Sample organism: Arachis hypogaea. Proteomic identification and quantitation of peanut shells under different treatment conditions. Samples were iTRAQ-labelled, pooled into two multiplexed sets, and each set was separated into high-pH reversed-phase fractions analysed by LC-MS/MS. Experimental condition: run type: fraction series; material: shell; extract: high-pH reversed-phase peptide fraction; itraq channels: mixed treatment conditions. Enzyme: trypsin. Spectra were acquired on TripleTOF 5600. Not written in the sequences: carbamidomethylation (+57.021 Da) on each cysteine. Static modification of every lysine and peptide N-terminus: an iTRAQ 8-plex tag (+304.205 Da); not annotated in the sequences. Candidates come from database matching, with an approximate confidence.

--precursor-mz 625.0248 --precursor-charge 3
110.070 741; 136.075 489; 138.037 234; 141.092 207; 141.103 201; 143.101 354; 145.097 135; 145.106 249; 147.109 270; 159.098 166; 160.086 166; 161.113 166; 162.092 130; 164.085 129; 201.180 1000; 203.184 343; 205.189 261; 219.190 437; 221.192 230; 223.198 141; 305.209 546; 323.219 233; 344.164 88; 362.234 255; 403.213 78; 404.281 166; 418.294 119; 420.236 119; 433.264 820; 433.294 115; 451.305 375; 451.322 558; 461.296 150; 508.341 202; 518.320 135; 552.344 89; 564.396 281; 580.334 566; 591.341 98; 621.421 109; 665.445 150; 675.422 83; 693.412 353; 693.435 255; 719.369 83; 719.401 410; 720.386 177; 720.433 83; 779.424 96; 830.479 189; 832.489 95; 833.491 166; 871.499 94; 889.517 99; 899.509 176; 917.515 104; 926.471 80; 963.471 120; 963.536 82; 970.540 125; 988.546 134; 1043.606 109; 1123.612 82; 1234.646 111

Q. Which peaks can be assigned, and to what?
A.
451.322	y1 +K
508.341	y2 +G
621.421	y3 +L
1043.606	y7
433.264	b1 +Q
580.334	b2 +F
693.412	b3 +L
830.479	b4 +H
917.515	b5 +S
988.546	b6 +A
675.422	b3-H2O
899.509	b5-H2O
970.540	b6-H2O
1234.646	b8-H2O
552.344	a2
889.517	a5
110.070	H immonium
136.075	Y immonium
305.209	tag ion

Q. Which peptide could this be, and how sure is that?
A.
- QFLHSAYTLGK 90%